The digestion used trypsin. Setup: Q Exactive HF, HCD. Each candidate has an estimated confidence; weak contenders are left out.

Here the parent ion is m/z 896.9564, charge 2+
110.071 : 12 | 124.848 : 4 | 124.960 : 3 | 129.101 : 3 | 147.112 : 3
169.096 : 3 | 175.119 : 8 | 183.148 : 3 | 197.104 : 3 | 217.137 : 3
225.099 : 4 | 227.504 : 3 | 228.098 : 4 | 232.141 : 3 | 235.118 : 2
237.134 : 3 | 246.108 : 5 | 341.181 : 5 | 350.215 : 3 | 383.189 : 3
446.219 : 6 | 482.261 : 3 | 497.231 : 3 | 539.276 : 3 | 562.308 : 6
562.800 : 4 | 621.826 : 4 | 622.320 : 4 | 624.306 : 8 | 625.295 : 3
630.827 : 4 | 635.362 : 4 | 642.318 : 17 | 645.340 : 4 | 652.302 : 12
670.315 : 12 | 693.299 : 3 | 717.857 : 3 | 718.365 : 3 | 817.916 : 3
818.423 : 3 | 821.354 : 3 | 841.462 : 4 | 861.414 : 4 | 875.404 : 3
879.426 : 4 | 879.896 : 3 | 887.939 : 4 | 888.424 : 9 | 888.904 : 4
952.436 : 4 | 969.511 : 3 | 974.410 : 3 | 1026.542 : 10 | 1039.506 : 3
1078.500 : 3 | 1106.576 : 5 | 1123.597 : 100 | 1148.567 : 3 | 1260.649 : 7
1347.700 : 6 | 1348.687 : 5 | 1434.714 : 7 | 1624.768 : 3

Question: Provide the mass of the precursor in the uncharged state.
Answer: Take the m/z, subtract 1.00728, multiply what remains by 2, and you get 1791.898 Da.

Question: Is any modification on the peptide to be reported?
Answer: No, none.

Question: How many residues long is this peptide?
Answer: Length: 18 residues.

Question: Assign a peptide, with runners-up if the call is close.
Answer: SASLSSHPGAGPVWNLGR [99%]

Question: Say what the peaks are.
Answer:
y11	1123.597
a7	642.318
imm H	110.071
b7-18	652.302
b7	670.315
y10	1026.542
precursor-17(2+)	888.424
y1	175.119
y12	1260.649
y14	1434.714
b5	446.219
y13	1347.700
y11(2+)	562.308
b3	246.108
y11-17	1106.576
b4-18	341.181
y7	841.462
b3-18	228.098
y5	645.340
y12-17(2+)	622.320
y12(2+)	630.827
precursor-18(2+)	887.939
b11	952.436
int. SH	225.099
y16(2+) 13C	818.423
y14(2+) 13C	718.365
y9	969.511
y14(2+)	717.857
b13	1148.567
y2	232.141
y16(2+)	817.916
int. SH-28	197.104
int. HP	235.118